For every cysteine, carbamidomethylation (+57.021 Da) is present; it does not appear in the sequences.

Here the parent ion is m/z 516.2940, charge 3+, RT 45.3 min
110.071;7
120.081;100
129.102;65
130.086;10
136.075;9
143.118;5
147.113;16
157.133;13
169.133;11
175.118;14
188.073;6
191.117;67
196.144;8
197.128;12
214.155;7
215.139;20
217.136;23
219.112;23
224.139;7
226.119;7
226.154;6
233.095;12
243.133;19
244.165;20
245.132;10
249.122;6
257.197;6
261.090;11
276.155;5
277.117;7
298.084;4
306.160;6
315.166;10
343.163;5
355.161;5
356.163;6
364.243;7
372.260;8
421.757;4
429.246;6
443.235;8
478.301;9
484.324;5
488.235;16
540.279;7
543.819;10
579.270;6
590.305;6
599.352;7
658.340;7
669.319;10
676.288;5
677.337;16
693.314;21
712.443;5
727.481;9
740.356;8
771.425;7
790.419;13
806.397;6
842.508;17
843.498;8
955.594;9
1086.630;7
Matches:
  AFELMLDGGLKKPK (almost certain)
PTMs: none; Mass error: +0.8 ppm; Intensity explained: 48%; Order not fixed by the main ion series: A1-F2, E3-L4, G8-K11
Fragment assignments: 147.113 [y1] | 244.165 [y2] | 372.260 [y3] | 727.481 [y7] | 364.243 [y7++] | 842.508 [y8] | 421.757 [y8++] | 955.594 [y9] | 478.301 [y9++] | 1086.630 [y10] | 543.819 [y10++] | 219.112 [b2] | 129.102 [y1-H2O] | 130.086 [y1-NH3] | 226.154 [y2-H2O] | 191.117 [a2] | 343.163 [internal-LDGG] | 120.081 [imm F]

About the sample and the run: This sample is of Homo sapiens origin. Recorded for this sample: clinical group: rheumatoid arthritis; material: CD8+ T cells; method: LC-MS/MS Q Exactive. Fragmented by HCD.